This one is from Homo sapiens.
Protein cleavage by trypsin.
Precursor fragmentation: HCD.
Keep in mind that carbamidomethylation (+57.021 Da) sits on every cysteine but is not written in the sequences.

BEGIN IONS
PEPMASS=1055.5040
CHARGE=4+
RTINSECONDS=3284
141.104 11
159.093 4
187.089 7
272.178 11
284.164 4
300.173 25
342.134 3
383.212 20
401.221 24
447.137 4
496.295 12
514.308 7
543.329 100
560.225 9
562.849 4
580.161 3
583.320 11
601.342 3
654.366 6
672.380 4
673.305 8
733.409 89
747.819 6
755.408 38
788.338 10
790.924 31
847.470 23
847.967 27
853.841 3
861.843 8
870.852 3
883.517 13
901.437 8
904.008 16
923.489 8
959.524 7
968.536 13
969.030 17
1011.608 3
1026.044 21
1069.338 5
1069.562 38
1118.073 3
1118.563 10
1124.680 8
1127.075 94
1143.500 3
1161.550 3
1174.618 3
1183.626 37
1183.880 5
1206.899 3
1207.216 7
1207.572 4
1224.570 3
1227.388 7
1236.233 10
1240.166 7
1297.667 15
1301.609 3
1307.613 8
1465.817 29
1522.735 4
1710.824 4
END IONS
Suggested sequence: LWTLSANDM(+15.99)EDDSMDLIDSDELLDPEDLKKPDPASLR
Certainty: 0.50
Lower-ranked matches: LWTLSANDMEDDSM(+15.99)DLIDSDELLDPEDLKKPDPASLR (0.45)
These differ only in where the modification sits.
Protein match: Anamorsin (CIAPIN1, Q6FI81)
Species: Homo sapiens
Fragment assignments for the first candidate:
543.329 → y5
1127.075 → y20++
733.409 → y13++
1069.562 → y19++
755.408 → y7
1183.626 → y21++
790.924 → y14++
1465.817 → y13
847.967 → y15++ isotope
300.173 → b2
401.221 → b3
847.470 → y15++
1026.044 → y18++
383.212 → b3-H2O
969.030 → y17++ isotope
904.008 → y16++
1297.667 → y23++
968.536 → y17++
883.517 → y8
496.295 → b4-H2O
583.320 → b5-H2O
272.178 → a2
1118.563 → y20-NH3++
901.437 → b8
1124.680 → y10
514.308 → b4
1240.166 → y22++
959.524 → y17-H2O++
654.366 → b6-H2O
672.380 → b6
159.093 → imm. W
447.137 → int EDDS
562.849 → y10++
1206.899 → y32+++
1118.073 → y20-H2O++
1011.608 → y9
1174.618 → y21-H2O++
342.134 → int DPE
601.342 → b5